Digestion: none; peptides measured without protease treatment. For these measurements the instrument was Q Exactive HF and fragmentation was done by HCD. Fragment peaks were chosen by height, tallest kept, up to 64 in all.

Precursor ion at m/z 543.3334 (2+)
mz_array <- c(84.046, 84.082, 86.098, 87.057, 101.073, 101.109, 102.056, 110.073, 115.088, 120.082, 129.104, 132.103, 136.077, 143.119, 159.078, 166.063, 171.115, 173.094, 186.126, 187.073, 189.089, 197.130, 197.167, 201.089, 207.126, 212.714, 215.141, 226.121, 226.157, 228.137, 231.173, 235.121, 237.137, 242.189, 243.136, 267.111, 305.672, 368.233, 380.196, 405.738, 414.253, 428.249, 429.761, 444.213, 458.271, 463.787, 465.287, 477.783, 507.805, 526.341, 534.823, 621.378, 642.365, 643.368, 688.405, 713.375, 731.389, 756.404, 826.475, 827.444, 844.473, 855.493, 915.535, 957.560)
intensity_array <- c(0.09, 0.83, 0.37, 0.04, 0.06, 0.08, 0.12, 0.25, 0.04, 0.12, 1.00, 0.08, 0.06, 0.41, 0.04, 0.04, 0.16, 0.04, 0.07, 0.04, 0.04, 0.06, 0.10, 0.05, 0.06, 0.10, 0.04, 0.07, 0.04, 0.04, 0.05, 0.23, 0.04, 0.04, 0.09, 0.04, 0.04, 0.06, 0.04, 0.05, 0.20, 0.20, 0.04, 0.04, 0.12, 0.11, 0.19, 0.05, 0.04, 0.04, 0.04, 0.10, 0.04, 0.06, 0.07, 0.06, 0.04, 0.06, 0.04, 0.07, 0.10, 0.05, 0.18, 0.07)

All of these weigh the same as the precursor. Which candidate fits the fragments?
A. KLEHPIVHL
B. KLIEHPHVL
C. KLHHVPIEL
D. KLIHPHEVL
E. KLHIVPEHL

B.

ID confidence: very high
Labelled peaks: imm(E-18) 84.05, imm(K-17) 84.08, imm(L/I) 86.10, a1 101.11, imm(E) 102.06, imm(H) 110.07, y1 132.10, y2 231.17, b2 242.19, y3 368.23, IEH internal 380.20, b7^2+ 428.25, y4 465.29, b8^2+ 477.78, p-17^2+ 534.82, b5 621.38, y6-18 713.38, y6 731.39, y7 844.47, b7 855.49, y8 957.56